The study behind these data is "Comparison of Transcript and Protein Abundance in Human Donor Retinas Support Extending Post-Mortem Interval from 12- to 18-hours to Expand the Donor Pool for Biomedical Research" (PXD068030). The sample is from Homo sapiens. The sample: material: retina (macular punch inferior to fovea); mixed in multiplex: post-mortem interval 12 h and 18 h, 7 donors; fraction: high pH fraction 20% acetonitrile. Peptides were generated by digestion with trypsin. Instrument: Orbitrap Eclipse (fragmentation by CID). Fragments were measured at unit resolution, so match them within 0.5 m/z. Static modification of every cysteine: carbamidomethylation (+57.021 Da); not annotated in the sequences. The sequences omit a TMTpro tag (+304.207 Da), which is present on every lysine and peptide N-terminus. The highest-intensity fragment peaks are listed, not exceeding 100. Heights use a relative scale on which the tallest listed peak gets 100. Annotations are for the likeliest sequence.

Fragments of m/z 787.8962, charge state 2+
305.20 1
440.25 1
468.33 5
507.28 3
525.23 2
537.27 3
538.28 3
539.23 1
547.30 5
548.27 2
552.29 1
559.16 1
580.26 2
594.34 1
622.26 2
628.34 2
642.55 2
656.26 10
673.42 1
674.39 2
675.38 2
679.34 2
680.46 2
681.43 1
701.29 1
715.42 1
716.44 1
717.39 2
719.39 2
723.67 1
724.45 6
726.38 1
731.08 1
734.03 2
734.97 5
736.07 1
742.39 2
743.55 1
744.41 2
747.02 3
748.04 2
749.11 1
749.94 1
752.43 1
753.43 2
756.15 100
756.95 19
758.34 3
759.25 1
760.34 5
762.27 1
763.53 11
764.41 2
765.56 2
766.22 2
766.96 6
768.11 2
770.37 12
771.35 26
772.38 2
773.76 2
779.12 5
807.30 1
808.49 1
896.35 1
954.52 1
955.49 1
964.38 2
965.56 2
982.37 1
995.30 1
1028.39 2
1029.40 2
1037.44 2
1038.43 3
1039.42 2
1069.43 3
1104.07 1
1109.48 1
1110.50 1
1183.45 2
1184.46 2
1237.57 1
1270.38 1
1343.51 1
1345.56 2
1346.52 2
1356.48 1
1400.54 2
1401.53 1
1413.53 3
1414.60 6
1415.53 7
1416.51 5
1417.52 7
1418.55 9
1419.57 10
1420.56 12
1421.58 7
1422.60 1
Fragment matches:
- y4+, 537.27
- b3+, 580.26
- b7+, 1038.43
- b7+ isotope, 1039.42
Candidate: SGMVQ[Deamidated]TEAQYR (75%)